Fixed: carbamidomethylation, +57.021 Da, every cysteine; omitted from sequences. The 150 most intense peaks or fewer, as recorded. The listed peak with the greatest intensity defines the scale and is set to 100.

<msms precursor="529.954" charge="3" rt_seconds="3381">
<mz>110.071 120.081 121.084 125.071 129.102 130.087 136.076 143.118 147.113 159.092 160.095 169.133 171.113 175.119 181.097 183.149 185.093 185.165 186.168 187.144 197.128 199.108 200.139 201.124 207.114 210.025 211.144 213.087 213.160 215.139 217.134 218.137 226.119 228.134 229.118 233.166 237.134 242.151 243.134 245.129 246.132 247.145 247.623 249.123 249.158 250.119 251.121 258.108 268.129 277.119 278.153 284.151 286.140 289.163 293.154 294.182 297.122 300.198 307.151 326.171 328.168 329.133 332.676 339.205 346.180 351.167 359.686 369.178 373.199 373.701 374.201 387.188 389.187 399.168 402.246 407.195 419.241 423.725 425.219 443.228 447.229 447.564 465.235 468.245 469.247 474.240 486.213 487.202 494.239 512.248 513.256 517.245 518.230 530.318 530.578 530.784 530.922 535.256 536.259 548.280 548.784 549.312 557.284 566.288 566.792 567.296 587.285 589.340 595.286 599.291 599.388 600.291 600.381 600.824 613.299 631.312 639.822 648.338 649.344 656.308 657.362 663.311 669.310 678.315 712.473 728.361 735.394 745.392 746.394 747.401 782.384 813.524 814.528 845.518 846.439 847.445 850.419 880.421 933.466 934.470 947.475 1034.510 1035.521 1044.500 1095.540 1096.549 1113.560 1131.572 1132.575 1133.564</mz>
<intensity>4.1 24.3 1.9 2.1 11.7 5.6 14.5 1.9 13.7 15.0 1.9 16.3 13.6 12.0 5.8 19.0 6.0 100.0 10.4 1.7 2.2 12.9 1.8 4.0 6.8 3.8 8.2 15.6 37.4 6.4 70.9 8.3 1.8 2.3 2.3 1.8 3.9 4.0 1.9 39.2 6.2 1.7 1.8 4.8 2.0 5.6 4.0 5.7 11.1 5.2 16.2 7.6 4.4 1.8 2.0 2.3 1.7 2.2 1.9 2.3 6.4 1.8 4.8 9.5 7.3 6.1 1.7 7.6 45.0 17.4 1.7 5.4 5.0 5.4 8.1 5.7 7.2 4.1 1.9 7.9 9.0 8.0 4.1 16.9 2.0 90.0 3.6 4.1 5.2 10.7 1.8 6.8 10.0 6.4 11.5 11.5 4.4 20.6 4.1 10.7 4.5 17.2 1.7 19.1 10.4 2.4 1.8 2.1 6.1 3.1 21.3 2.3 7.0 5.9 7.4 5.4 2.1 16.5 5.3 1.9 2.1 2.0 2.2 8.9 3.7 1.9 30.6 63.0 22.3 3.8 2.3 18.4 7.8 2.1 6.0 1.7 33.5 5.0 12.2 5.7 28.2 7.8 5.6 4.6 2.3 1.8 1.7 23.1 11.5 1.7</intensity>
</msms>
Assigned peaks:
147.11  y_1
278.15  y_2
407.20  y_3
535.26  y_4
268.13  y_4++
648.34  y_5
745.39  y_6
373.20  y_6++
846.44  y_7
423.73  y_7++
933.47  y_8
1034.51  y_9
1131.57  y_10
566.29  y_10++
639.82  y_11++
213.16  b_2
129.10  y_1-H2O
130.09  y_1-NH3
389.19  y_3-H2O
517.25  y_4-H2O
518.23  y_4-NH3
631.31  y_5-NH3
728.36  y_6-NH3
1113.56  y_10-H2O
557.28  y_10-H2O++
185.17  a_2
286.14  int. PTS
339.21  int. PIQ
387.19  int. PTST
443.23  int. PFPT
468.25  int. PIQE
120.08  imm F
121.08  imm F isotope
186.17  a_2 isotope
373.70  y_6++ isotope
374.20  y_6++ 2nd isotope
469.25  int. PIQE isotope
536.26  y_4 isotope
566.79  y_10++ isotope
567.30  y_10++ 2nd isotope
649.34  y_5 isotope
746.39  y_6 isotope
747.40  y_6 2nd isotope
847.45  y_7 isotope
934.47  y_8 isotope
1035.52  y_9 isotope
1132.58  y_10 isotope
Peptide candidates:
- LVPFPTSTPIQEMK, probability 99%
PTMs: none
Explained intensity: 43%
Bond coverage: 12 of 13
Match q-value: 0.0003
Protein match: Beta-ureidopropionase (PSYICH_LOCUS4799, A0A9P0G6J3)
Location: 81-94
Taxon: Psylliodes chrysocephalus
Neutral mass: 1586.840 Da
Probably mixed in: IPDWFLNR [z=2] - y_1 175.12, b_2 211.14, y_2 289.16, b_3 326.17, y_3 402.25, b_4 512.25, y_4 549.31, y_5 735.39, y_6 850.42, y_7 947.48

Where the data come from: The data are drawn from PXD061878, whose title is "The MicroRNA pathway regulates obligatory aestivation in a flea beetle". Species of origin: Psylliodes chrysocephalus. The sample: material: whole body, adult females (pool of 4). The digesting enzyme was trypsin. The spectra come from Q Exactive, and fragmentation was by HCD.